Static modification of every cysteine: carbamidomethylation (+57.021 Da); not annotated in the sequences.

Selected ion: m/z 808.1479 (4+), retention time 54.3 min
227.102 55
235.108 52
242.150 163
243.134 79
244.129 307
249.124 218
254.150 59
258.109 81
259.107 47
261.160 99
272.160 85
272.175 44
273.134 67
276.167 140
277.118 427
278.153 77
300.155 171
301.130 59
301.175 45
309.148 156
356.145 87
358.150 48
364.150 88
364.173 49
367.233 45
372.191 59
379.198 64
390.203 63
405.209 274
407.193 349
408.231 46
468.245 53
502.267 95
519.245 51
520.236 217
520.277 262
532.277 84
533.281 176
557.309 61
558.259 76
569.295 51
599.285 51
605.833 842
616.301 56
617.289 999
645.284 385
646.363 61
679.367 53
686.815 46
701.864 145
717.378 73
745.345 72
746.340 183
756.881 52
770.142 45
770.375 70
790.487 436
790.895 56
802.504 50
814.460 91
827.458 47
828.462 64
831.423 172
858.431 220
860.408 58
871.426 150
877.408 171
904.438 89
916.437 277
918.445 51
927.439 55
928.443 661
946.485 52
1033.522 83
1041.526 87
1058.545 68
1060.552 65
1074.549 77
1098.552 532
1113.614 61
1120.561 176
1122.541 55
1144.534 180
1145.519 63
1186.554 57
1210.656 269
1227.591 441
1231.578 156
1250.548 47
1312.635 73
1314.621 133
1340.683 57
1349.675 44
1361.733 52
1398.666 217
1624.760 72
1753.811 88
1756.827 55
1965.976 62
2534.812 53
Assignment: TAAYIPIQEMSINRVDDPEEVLQPN[+0.9840]ETR
Estimated confidence: highly likely
Mods: deamidation on N25
Elemental formula: C138H221N37O50S
Bonds covered: 10 of 27
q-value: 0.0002
Source protein: Small ribosomal subunit protein bS1A (rps1A, P73530)
Position in protein: 54-81
Taxon: Synechocystis sp.
Explained peaks: {"b3": 244.129, "y2": 276.167, "y5²⁺": 309.148, "int. PEE": 356.145, "y6-H2O²⁺": 364.173, "a4": 379.198, "y3": 405.209, "b4": 407.193, "int. PIQE": 468.245, "b5-H2O": 502.267, "y4": 520.236, "b5": 520.277, "int. PIQEM": 599.285, "y5": 617.289, "y6": 745.345, "y7": 858.431, "y11": 1312.635}

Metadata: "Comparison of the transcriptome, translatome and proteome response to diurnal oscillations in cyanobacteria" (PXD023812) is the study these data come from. The sample was sourced from Synechocystis sp. PCC 6803 substr. GT-I. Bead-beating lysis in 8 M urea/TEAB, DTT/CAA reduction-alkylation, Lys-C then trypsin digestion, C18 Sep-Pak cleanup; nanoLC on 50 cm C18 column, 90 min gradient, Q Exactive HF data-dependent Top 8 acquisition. Experimental condition: strain: PCC 6803 substrain GT-I; material: cells; medium: BG-11; setting: turbidostat photobioreactor, artificial day-night light regime, 7% CO2. Peptides were generated by digestion with trypsin. Tandem mass spectra were obtained on Q Exactive HF by means of HCD fragmentation.